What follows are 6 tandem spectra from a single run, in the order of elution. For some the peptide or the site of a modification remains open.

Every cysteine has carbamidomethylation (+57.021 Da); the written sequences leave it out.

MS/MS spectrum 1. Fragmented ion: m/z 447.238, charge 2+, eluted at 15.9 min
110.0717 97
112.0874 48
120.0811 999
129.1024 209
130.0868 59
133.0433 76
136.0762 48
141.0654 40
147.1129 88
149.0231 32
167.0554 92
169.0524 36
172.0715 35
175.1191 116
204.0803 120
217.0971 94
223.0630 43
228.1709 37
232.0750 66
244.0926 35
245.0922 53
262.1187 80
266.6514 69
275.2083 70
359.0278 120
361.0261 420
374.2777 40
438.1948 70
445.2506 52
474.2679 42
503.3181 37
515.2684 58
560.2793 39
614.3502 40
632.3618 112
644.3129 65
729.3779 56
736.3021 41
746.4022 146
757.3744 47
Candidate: FNEEVKK (prob. 99%)
Elemental formula: C40H64N10O13; Monoisotopic mass: 892.4654 Da; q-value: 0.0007
Identified fragments: [(120.0811, "imm(F)"), (129.1024, "y1-H2O"), (746.4022, "y6"), (632.3618, "y5"), (147.1129, "y1"), (262.1187, "b2"), (275.2083, "y2"), (130.0868, "y1-NH3"), (729.3779, "y6-NH3"), (245.0922, "b2-NH3"), (614.3502, "y5-H2O"), (374.2777, "y3"), (228.1709, "int VK"), (503.3181, "y4"), (244.0926, "int NE")]

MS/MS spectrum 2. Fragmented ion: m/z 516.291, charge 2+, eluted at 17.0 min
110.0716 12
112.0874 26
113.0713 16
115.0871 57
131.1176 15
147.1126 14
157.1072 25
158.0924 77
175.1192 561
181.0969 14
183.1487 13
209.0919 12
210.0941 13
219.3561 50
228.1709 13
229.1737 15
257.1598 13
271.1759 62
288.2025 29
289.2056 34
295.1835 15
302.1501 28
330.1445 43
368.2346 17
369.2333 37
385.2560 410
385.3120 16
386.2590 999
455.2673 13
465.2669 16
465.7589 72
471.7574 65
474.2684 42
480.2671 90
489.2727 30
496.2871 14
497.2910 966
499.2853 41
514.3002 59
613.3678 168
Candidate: no peptide assigned

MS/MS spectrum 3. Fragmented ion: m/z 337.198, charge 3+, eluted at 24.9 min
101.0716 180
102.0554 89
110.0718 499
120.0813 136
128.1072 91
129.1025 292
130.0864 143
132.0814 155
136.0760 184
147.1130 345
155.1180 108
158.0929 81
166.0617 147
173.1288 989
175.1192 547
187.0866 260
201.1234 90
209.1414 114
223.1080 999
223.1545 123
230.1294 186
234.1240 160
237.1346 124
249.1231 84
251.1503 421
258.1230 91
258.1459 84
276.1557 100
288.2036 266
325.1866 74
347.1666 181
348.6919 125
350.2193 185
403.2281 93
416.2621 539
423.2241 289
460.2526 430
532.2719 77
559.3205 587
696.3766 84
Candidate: TVLHVLGDR (prob. 99%)
Elemental formula: C44H76N14O13; Monoisotopic mass: 1008.5716 Da; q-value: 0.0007
Identified fragments: [(173.1288, "a2"), (559.3205, "y5"), (175.1192, "y1"), (110.0718, "imm(H)"), (460.2526, "y4"), (350.2193, "int VLH"), (347.1666, "y3"), (348.6919, "y6^2"), (201.1234, "b2"), (696.3766, "y6"), (158.0929, "y1-NH3")]

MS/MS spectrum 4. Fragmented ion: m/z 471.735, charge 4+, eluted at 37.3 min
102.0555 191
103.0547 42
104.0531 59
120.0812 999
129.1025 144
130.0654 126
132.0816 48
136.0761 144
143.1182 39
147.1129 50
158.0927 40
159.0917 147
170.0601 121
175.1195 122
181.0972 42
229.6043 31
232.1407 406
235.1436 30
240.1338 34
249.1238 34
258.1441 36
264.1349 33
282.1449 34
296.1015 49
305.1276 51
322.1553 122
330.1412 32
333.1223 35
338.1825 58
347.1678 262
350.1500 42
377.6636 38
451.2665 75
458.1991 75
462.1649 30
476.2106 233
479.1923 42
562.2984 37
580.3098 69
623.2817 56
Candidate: no confident match

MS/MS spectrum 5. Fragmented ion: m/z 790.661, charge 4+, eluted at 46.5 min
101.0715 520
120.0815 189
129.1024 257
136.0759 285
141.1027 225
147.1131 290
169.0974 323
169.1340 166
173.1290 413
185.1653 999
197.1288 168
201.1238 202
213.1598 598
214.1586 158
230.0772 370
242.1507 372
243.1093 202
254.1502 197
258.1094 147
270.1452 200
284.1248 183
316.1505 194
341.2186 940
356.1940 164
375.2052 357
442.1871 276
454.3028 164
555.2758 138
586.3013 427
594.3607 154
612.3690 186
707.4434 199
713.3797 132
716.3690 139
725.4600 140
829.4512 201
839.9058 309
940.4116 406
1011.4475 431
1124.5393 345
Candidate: VIQLGTLVDNLTVDPATGDILAGCHPNPMK (prob. 90%)
Elemental formula: C137H227N37O44S2; Monoisotopic mass: 3158.6104 Da; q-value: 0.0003
Identified fragments: [(185.1653, "a2"), (341.2186, "b3"), (213.1598, "b2"), (101.0715, "imm(Q)"), (1011.4475, "y9"), (586.3013, "y5"), (173.1290, "int TV-CO"), (940.4116, "y8"), (242.1507, "int IQ"), (230.0772, "int DN"), (375.2052, "y3"), (1124.5393, "y10"), (169.0974, "int PA"), (839.9058, "y16^2"), (147.1131, "y1"), (129.1024, "y1-H2O"), (141.1027, "int PA-CO"), (201.1238, "int TV"), (270.1452, "int PAT"), (707.4434, "b7-H2O"), (316.1505, "int TVD"), (612.3690, "b6"), (284.1248, "int DPA"), (454.3028, "b4"), (594.3607, "b6-H2O"), (725.4600, "b7"), (555.2758, "int PATGDI")]

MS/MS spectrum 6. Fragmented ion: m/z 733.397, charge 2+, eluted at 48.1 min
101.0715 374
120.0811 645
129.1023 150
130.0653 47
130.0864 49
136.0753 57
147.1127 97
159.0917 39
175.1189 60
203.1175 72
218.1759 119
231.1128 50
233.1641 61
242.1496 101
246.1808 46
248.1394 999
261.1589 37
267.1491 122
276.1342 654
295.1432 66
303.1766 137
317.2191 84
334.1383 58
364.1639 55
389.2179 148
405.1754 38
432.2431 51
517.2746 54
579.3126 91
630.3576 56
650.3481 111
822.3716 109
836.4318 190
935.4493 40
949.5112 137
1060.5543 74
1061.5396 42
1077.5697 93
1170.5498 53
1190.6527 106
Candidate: KM(ox)ISTWTAVWVK (prob. 90%)
Elemental formula: C69H108N16O17S; Monoisotopic mass: 1464.7799 Da; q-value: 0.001
Identified fragments: [(248.1394, "a2"), (276.1342, "b2"), (129.1023, "y1-H2O"), (389.2179, "b3"), (1190.6527, "y10"), (147.1127, "y1"), (1077.5697, "y9"), (1060.5543, "y9-NH3"), (130.0864, "y1-NH3"), (246.1808, "y2"), (935.4493, "b8"), (159.0917, "imm(W)")]

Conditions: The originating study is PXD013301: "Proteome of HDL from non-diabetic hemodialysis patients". This one is from Homo sapiens. The study characterises the protein composition of HDL particles isolated from plasma of non-diabetic hemodialysis patients and compares it with HDL from healthy potential kidney donors. Label-free quantification identifies HDL proteins that are more or less abundant in hemodialysis patients. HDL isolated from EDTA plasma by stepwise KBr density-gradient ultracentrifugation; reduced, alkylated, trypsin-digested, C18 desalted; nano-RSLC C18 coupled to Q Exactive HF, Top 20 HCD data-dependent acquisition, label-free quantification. Conditions of this sample: material: HDL from plasma; clinical group: hemodialysis, non-diabetic. The peptides result from digestion with trypsin.